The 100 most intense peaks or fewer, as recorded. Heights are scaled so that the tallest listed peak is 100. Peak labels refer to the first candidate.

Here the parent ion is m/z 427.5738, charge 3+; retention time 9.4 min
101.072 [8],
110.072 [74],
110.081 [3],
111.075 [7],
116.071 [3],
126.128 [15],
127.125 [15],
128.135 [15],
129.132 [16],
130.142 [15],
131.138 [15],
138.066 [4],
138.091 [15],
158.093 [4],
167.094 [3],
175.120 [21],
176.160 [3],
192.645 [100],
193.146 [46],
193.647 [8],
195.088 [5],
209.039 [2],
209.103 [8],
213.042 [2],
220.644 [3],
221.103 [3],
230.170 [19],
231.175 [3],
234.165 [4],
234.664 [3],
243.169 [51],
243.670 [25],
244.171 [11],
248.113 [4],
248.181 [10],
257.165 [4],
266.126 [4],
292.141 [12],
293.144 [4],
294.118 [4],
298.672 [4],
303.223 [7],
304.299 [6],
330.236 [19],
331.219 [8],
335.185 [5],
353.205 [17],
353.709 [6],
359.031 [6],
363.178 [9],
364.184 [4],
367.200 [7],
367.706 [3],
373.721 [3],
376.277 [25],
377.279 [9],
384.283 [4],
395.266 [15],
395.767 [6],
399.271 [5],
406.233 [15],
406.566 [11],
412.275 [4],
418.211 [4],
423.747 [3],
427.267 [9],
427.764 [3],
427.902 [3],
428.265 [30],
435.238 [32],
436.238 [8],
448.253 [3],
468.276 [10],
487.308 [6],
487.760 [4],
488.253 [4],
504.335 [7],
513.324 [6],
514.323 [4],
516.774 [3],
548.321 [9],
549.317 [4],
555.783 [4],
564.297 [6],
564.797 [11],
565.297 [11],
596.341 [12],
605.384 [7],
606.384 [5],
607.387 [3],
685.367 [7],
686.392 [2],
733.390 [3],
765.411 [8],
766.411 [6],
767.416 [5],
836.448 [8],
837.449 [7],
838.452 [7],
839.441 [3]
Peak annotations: 175.12: y1, 435.24: y3, 548.32: y4, 685.37: y5, 331.22: b1, 468.28: b2, 596.34: b3, 298.67: b3^2, 733.39: b4, 367.20: b4^2, 423.75: b5^2, 158.09: y1-NH3, 418.21: y3-NH3, 303.22: a1, 101.07: imm Q, 110.07: imm H, 230.17: whole tag, 126.13: reporter ion, 127.13: reporter ion, 128.14: reporter ion, 129.13: reporter ion, 130.14: reporter ion, 131.14: reporter ion, 111.08: imm H M+1, 231.18: whole tag M+1, 436.24: y3 M+1
Peptide call: [TMT6plex]-THQHIPYR - 0.99
Matched intensity: 33% | Backbone bonds with an ion: 6 of 7 | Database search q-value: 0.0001 | Precursor neutral mass: 1279.700 Da | Order taken from the database: P6-Y7

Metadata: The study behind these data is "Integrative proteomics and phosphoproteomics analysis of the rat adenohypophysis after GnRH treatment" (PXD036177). Biological source: Rattus norvegicus. Experimental condition: material: adenohypophysis; multiplexed conditions: negative control and GnRH (gonadorelin) treated. The protein sample was treated with trypsin for digestion. The instrument in this experiment was Q Exactive HF; ions were fragmented by HCD.